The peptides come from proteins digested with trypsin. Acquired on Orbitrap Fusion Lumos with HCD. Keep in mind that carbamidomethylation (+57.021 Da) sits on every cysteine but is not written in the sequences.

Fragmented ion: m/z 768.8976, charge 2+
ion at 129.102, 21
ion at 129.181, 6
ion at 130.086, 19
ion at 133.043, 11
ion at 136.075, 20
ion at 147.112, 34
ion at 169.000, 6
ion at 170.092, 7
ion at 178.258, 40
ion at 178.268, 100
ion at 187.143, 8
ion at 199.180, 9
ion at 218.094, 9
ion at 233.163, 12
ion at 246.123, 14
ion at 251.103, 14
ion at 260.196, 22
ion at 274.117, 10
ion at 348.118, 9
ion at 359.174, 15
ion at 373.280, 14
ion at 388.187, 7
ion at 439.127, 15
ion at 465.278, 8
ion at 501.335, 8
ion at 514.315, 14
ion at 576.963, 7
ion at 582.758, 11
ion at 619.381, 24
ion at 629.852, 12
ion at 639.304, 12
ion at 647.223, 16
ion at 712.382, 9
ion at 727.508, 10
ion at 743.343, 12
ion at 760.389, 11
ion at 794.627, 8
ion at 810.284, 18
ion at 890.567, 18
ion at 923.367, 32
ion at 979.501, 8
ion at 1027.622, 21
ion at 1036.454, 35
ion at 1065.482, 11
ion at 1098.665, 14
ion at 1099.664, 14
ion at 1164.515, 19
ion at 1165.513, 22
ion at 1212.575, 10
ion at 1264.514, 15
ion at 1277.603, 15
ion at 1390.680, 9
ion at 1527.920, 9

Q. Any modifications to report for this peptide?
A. No reportable modification.

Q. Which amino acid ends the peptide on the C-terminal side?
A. Lysine, written K.

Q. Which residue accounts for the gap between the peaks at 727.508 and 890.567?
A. For a gap of 163.059, the match is tyrosine (Y), with residue mass 163.063.

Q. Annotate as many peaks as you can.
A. 147.11 y1, 260.20 y2, 373.28 y3, 501.34 y4, 727.51 y6, 890.57 y7, 1027.62 y8, 514.32 y8++, 1098.67 y9, 629.85 y10++, 439.13 b3, 647.22 b5, 810.28 b6, 923.37 b7, 1036.45 b8, 1164.52 b9, 582.76 b9++, 1277.60 b10, 639.30 b10++, 1390.68 b11, 129.10 y1-H2O, 130.09 y1-NH3, 251.10 a2, 760.39 p-NH3++, 133.04 imm. C(cam), 136.08 imm. Y, 1099.66 y9 isotope, 1165.51 b9 isotope

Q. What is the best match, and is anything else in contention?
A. DYCAHYLIQLLK
Certainty: secure, 99%
Other candidates: nothing close